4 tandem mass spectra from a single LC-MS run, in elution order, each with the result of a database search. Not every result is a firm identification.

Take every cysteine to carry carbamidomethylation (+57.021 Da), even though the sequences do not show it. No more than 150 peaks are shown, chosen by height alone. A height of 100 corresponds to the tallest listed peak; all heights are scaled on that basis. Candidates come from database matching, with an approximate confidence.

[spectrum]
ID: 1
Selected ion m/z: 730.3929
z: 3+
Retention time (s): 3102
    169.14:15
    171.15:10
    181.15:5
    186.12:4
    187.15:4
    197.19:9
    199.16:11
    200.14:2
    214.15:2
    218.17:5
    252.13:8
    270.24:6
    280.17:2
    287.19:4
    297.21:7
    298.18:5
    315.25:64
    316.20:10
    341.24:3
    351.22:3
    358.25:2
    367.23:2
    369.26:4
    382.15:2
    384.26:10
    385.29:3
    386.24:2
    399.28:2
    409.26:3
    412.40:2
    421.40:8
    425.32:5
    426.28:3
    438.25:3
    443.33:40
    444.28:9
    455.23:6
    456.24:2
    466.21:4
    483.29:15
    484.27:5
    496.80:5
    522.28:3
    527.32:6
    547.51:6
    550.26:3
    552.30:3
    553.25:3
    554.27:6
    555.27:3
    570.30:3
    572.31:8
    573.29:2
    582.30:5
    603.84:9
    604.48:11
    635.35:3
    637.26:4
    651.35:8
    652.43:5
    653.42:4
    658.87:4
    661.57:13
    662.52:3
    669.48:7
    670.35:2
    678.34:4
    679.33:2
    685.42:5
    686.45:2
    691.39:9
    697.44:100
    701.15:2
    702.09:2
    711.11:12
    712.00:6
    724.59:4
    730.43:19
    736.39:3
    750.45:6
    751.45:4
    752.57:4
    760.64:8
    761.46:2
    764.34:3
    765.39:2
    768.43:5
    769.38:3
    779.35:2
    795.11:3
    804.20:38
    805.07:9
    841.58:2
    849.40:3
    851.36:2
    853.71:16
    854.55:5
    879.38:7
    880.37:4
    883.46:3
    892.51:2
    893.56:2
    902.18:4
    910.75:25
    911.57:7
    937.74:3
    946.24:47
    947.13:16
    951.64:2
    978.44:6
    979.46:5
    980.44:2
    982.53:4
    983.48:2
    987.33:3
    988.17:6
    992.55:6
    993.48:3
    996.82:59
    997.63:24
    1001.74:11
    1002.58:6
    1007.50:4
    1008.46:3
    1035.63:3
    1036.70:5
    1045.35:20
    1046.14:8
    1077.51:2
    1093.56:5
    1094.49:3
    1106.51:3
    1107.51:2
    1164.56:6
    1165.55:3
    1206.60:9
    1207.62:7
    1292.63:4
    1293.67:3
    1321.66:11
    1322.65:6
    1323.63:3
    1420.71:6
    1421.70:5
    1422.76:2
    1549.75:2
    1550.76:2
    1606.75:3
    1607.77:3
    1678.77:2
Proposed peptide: no reliable match

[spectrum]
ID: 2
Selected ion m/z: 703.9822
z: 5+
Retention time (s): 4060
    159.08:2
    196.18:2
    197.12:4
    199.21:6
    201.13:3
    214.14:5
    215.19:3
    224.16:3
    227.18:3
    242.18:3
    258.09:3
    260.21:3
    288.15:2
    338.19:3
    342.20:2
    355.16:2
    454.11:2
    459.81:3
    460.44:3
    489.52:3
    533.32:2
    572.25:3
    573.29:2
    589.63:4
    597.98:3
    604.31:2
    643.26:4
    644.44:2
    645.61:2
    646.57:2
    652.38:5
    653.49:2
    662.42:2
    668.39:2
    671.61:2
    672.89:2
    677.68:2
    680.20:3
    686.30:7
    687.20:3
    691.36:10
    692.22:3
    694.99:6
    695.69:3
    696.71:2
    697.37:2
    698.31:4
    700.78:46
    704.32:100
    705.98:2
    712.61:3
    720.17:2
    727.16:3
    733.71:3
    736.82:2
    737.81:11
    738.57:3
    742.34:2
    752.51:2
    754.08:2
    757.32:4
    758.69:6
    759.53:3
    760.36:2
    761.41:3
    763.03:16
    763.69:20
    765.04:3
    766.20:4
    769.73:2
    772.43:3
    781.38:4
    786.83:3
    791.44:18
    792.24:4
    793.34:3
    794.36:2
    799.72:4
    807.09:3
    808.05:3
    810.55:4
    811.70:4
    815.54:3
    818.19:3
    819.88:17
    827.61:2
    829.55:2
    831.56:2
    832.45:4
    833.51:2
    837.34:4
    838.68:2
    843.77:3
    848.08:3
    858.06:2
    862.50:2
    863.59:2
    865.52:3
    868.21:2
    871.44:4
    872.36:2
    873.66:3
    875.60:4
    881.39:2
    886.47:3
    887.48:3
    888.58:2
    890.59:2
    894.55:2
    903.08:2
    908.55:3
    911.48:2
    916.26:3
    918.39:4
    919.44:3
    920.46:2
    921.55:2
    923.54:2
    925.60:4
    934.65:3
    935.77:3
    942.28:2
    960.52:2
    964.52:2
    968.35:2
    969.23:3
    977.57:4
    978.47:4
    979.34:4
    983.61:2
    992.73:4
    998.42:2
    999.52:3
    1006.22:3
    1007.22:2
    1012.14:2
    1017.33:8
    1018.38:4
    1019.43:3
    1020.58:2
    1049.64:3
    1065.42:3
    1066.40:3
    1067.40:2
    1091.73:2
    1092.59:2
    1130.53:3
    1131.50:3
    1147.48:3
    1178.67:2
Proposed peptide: AEGLGDGYRLVINDGKLGAQSVYHLHIHVLGGR at M+1 (0.35) / something else (0.65)
Explained peaks: 763.03 is b8 | 737.81 is b14²⁺ | 214.14 is y2-H2O | 871.44 is y8-NH3 | 766.20 is b15²⁺ | 918.39 is y25³⁺ | 201.13 is b2 | 258.09 is b3 | 872.36 is y8-NH3 M+1

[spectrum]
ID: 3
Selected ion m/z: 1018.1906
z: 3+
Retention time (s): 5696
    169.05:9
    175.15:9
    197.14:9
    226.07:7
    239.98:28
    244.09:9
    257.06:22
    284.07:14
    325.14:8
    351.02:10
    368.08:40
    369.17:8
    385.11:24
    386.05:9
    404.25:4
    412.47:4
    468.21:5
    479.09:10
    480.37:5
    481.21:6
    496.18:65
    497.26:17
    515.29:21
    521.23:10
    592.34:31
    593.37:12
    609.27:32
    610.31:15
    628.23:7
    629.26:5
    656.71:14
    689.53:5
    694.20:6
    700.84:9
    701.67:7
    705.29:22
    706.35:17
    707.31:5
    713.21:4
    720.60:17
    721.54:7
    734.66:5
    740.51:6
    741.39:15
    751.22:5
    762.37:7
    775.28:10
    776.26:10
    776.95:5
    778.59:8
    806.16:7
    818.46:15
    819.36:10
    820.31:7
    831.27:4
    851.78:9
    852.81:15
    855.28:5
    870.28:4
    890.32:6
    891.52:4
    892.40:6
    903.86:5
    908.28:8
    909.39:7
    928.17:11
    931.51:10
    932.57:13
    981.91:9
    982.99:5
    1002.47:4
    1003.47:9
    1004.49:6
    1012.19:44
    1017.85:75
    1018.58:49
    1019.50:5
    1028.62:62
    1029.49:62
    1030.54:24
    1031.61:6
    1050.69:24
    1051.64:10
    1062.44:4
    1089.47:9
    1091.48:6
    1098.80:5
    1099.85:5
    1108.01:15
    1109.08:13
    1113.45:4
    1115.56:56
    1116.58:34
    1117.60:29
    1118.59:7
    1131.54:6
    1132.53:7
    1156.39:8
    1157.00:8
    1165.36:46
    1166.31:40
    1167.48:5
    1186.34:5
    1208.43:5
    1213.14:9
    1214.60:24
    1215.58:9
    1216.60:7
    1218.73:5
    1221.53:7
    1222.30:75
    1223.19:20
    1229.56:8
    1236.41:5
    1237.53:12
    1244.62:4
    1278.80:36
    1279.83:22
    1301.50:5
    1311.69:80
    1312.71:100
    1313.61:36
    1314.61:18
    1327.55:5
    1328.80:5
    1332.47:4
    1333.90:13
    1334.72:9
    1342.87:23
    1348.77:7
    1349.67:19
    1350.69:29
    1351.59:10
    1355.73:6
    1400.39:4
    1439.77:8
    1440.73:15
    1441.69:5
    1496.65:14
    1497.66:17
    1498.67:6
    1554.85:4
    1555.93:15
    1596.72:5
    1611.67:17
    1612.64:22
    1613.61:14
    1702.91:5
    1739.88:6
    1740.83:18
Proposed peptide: EKEETTRELLLPN(+0.98)WQGSGSHGLTIAQR at M+1 (0.25) / EKEETTRELLLPNWQ(+0.98)GSGSHGLTIAQR at M+1 (0.05) / something else (0.70)
Explained peaks under the best match: 1311.69 is y13 | 1012.19 is p-H2O³⁺ | 592.34 is y12²⁺ | 1342.87 is b11 | 1612.64 is y15 | 1740.83 is b14 | 720.60 is b12²⁺ | 1497.66 is y14 | 741.39 is y7-NH3 | 656.71 is y13²⁺ | 1613.61 is y15 M+1 | 1003.47 is b8 | 175.15 is y1 | 1089.47 is y20²⁺ | 1439.77 is b12 | 1229.56 is b10 | 1498.67 is y14 M+1 | 1004.49 is b8 M+1 | 1554.85 is b13

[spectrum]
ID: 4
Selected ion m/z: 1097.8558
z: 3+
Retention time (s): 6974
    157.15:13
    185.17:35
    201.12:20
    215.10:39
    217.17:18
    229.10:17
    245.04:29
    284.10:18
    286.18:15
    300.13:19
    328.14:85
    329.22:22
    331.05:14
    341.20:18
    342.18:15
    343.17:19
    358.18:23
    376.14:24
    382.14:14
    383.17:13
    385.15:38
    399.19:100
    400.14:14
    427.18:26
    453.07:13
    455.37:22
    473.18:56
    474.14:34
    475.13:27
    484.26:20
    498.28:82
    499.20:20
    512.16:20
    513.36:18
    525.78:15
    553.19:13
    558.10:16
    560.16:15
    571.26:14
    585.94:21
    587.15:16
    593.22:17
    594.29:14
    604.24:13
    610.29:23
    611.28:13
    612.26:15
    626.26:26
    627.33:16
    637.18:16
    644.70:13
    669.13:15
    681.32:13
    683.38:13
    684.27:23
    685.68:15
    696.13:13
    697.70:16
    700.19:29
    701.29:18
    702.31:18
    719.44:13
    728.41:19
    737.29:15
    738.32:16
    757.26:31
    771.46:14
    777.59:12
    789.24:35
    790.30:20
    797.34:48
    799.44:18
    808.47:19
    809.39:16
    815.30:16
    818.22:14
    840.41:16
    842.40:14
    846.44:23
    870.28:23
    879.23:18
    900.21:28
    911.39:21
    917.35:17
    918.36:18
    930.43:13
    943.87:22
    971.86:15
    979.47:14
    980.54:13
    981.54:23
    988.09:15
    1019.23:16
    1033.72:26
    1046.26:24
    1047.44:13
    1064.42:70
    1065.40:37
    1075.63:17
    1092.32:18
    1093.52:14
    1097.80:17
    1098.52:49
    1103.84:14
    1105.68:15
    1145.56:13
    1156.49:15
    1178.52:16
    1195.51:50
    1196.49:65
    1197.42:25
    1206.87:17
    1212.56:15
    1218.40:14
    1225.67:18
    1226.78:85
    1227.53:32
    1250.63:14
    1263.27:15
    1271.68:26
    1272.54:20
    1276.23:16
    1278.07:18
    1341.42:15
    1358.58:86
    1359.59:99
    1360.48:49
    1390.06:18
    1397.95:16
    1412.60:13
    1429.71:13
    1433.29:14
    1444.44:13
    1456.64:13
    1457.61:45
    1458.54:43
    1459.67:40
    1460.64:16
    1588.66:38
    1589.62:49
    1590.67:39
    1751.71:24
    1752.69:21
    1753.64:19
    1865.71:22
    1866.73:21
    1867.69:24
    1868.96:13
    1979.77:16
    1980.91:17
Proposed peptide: none found

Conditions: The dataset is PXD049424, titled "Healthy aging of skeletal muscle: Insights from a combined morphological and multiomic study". The analysed material came from Homo sapiens. Sample conditions: material: skeletal muscle biopsy; clinical group: healthy (no neuromuscular disorder); extract: whole tissue protein lysate, tryptic digest. The digesting enzyme was trypsin. Measured on Orbitrap Fusion Lumos (HCD). Fragment tolerance: 0.5 m/z.